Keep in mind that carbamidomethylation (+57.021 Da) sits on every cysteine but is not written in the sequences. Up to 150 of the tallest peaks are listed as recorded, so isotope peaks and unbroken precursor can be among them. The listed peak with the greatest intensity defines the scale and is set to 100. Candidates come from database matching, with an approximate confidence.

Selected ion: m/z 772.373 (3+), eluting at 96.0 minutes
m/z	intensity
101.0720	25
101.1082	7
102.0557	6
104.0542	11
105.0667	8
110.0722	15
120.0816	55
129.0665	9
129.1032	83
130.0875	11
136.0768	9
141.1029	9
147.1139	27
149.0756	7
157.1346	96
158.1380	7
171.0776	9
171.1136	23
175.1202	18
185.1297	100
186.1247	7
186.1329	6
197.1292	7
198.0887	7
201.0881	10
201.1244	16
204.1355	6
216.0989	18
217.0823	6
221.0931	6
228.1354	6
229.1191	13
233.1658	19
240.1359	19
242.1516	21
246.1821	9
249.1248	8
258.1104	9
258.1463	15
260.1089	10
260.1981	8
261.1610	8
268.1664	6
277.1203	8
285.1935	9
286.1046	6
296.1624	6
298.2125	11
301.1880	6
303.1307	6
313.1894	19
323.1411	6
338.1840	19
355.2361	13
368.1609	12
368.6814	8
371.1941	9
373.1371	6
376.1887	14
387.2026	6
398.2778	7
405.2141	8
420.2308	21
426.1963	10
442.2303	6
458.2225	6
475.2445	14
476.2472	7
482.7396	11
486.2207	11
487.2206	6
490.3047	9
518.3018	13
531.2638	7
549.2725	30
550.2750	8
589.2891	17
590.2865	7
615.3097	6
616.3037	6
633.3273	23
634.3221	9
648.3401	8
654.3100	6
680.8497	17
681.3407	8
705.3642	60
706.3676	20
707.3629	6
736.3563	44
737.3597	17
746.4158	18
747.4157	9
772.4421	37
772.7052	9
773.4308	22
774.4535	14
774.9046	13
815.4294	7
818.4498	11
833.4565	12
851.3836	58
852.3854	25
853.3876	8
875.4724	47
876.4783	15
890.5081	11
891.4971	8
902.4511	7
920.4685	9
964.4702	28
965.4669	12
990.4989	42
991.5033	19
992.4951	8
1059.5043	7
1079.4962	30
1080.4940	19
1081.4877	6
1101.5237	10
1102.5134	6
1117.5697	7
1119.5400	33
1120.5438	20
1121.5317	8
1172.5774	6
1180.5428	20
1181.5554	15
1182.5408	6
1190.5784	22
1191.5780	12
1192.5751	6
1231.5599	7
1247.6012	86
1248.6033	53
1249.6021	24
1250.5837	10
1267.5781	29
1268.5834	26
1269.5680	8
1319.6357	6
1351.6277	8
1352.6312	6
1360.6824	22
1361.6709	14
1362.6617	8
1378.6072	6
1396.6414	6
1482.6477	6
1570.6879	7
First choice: KEFIDLSSQSTDIDFNHYR
Posterior probability: 99%
Mods: none | Share of listed intensity explained: 31% | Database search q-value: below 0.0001 | Order not fixed by the main ion series: K1-E2
Assigned peaks: 101.0720 is immonium Q, 101.1082 is a1, 102.0557 is immonium E, 110.0722 is immonium H, 120.0816 is immonium F, 136.0768 is immonium Y, 175.1202 is y1, 240.1359 is b2-H2O, 258.1463 is b2, 303.1307 is int. SSQ, 338.1840 is y2, 368.6814 is y5(2+), 376.1887 is int. FID, 387.2026 is b3-H2O, 405.2141 is b3, 426.1963 is y6(2+), 458.2225 is y3-NH3, 475.2445 is y3, 476.2472 is y3 M+1, 482.7396 is y7(2+), 490.3047 is a4, 518.3018 is b4, 589.2891 is y4, 616.3037 is b5-NH3, 633.3273 is b5, 736.3563 is y5, 737.3597 is y5 M+1, 746.4158 is b6, 747.4157 is b6 M+1, 815.4294 is b7-H2O, 851.3836 is y6, 852.3854 is y6 M+1, 853.3876 is y6 M+2, 920.4685 is b8, 964.4702 is y7, 965.4669 is y7 M+1, 1079.4962 is y8, 1080.4940 is y8 M+1, 1117.5697 is b10-H2O, 1180.5428 is y9, 1181.5554 is y9 M+1, 1267.5781 is y10, 1268.5834 is y10 M+1, 1378.6072 is y11-NH3
Probable second peptide in the scan: AIIGAEDGLGVECLK (2+, m/z 772.91): 147.1139 is y1, 185.1297 is b2, 260.1981 is y2, 298.2125 is b3, 355.2361 is b4, 420.2308 is y3, 549.2725 is y4, 648.3401 is y5, 705.3642 is y6, 818.4498 is y7, 875.4724 is y8, 990.4989 is y9, 1119.5400 is y10, 1190.5784 is y11, 1247.6012 is y12, 1360.6824 is y13

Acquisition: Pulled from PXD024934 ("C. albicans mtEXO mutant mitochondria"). Taxon: Candida albicans. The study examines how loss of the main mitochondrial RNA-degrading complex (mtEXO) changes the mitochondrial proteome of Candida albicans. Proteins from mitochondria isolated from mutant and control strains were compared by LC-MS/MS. Sample conditions: material: isolated mitochondria; extract: FASP trypsin digest. Proteolysis: trypsin. Spectra were acquired by HCD fragmentation; the instrument was LTQ Orbitrap Elite.